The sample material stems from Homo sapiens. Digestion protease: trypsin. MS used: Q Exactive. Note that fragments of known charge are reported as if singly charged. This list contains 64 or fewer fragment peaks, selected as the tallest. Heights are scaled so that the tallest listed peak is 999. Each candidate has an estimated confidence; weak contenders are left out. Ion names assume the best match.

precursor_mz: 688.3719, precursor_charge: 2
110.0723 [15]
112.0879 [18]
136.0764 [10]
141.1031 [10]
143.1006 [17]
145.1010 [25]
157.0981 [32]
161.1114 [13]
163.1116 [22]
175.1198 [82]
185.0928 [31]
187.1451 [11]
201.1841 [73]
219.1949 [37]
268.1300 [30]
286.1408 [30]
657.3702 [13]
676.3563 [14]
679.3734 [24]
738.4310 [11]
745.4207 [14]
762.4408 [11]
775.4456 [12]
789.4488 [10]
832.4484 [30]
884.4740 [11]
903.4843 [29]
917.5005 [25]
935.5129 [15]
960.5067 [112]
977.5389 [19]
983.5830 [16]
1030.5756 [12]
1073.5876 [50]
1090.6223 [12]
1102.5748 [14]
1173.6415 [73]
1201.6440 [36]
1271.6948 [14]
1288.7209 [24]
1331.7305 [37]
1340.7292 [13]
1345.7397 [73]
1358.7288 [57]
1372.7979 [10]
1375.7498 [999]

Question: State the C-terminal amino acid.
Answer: Arginine [R].

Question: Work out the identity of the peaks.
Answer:
175.1198,y_1 +R
762.4408,y_6
977.5389,y_9 +GAS
1090.6223,y_10 +L
1288.7209,y_12 +PT
185.0928,b_2 +SP
286.1408,b_3 +T
884.4740,b_9
1102.5748,b_11 +AF
1201.6440,b_12 +V
745.4207,y_6-NH3
832.4484,y_7-NH3
903.4843,y_8-NH3
960.5067,y_9-NH3
1073.5876,y_10-NH3
1173.6415,y_11-H2O
1271.6948,y_12-NH3
268.1300,b_3-H2O
157.0981,a_2
679.3734,p-H2O^2
1375.7498,p
112.0879,imm R-NH3

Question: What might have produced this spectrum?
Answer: SPTLGASNRAFVR
Confidence: near certain, 99%
Runners-up: none